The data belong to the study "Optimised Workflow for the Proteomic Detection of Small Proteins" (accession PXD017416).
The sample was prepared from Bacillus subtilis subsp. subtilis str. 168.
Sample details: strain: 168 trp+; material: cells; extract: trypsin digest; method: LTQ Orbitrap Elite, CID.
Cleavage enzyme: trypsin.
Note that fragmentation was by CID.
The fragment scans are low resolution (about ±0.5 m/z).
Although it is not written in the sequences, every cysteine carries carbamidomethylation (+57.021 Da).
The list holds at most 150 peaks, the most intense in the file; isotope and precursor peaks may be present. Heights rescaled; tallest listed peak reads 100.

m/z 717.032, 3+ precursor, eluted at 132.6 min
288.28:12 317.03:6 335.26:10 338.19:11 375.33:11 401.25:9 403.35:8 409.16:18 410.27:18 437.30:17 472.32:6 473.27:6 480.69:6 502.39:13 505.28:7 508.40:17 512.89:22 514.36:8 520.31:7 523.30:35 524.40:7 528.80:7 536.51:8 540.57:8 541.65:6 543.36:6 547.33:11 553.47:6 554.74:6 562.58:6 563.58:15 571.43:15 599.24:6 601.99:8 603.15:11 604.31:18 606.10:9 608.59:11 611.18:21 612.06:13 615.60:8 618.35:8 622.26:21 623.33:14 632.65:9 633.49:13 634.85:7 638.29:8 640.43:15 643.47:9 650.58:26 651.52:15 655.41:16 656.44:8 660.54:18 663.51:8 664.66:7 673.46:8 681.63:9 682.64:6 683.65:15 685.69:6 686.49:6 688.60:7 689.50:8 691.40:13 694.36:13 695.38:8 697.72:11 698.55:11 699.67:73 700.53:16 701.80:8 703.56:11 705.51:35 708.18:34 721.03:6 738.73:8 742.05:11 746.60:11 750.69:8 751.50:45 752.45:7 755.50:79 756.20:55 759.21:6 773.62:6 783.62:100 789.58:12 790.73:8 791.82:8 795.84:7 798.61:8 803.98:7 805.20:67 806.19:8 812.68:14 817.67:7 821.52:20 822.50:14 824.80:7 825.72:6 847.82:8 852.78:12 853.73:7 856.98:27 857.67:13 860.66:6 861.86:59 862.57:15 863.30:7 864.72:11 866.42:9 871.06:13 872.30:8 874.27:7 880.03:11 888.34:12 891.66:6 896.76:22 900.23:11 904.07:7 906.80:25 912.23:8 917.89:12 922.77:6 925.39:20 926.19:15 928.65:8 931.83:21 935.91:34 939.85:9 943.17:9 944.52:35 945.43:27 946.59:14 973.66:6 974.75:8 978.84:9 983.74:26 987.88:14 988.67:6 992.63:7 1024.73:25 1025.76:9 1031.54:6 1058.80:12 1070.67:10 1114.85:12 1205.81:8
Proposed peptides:
1) NFFVFTNAETNLTNVVYR (confidence 0.99)
Cleavages seen: 12 of 17
Protein match: Ribosome hibernation promotion factor (yvyD, P28368)
Location: 159-176
Neutral mass: 2148.074 Da
Specificity: one end was not made by the enzyme
Assigned peaks:
b12^2+	699.67
b6	756.20
y6	751.50
y16^2+	944.52
b15^2+	856.98
y5	650.58
b16^2+	906.80
y14^2+	821.52
b3	409.16
b4	508.40
y3	437.30
b5	655.41
y11^2+	640.43
y15^2+	871.06
y7	864.72
y2	338.19
y12^2+	697.72
b9	1070.67
b11^2+	643.47
b5 13C	656.44
y9^2+	540.57
y6 13C	752.45